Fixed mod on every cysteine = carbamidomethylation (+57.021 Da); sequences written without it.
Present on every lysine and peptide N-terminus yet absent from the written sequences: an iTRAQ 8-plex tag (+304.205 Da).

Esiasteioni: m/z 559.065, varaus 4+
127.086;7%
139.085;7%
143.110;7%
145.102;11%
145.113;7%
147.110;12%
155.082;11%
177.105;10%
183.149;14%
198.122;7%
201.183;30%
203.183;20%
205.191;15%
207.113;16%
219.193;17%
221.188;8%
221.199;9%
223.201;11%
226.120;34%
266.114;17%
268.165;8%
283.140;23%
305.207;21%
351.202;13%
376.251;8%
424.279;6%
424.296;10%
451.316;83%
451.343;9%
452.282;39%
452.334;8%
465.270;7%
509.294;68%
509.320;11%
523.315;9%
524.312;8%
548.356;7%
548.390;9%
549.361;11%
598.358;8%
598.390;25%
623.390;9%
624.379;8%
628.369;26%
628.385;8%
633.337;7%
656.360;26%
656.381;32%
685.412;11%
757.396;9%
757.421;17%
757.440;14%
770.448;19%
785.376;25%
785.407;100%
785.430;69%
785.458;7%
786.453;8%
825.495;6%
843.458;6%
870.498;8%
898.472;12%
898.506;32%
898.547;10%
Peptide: FGFELPQGPLGTSFK [99%]
Elemental formula: C92[13C]14H161N23[15N]2O27
Explained intensity: 42%
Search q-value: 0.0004
Protein: Thioredoxin-interacting protein (TXNIP, A0ABI8A7T7)
Protein's organism: Felis catus
Order not fixed by the main ion series: P6-G11
Peak identities: 268.165 (int(GPL)), 283.140 (int(PQG)), 424.279 (a1), 451.316 (y1), 452.282 (b1), 509.294 (b2), 598.390 (y2), 628.369 (a3), 656.381 (b3), 685.412 (y3), 785.407 (b4), 786.453 (y4), 870.498 (a5), 898.506 (b5)

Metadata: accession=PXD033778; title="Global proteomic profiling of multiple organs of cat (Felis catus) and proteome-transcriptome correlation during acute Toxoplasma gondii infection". Derived from Felis catus. The sample: time: 7 days post-infection. Proteolysis was carried out with trypsin. Run on TripleTOF 5600.